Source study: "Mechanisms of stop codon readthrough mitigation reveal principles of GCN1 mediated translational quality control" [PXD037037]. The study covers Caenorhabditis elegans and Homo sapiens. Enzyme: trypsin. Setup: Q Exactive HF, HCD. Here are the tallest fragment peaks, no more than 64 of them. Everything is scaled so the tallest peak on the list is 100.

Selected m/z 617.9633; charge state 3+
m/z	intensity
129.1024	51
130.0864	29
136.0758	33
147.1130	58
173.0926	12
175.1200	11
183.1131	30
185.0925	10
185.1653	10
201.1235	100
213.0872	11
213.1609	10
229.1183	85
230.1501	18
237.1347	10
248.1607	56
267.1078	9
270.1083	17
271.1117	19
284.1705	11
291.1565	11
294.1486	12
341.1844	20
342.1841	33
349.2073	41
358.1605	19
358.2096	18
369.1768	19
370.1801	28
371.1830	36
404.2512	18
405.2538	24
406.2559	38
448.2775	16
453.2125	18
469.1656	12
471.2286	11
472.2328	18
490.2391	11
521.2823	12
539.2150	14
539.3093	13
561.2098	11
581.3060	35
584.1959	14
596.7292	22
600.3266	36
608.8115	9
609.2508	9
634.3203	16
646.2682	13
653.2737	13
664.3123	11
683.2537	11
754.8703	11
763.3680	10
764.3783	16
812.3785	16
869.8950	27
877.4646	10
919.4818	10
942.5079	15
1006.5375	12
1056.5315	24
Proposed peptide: LDDSEHVHDADAVVTTK
Match confidence: 0.99
PTMs: none
Elemental formula: C77H122N22O31
Calculated mass: 1850.8646 Da
Bonds covered: 10 of 16
Protein match: E3 ubiquitin ligase rnf-121 (rnf-121, Q09251)
Location: 229-245
Taxon: Caenorhabditis elegans
Measured neutral mass: 1850.868 Da
Order not shown by the fragments: S4-V7, D9-A12
Peak annotations: y1 (147.11), y2 (248.16), y3 (349.21), y4 (448.28), y9 (919.48), y10 (1056.53), y14++ (754.87), y15++ (812.38), y16++ (869.90), b2 (229.12), b12++ (653.27), y1-H2O (129.10), y1-NH3 (130.09), y2-H2O (230.15), a2 (201.12), internal SEHV (453.21), internal DSEH (469.17)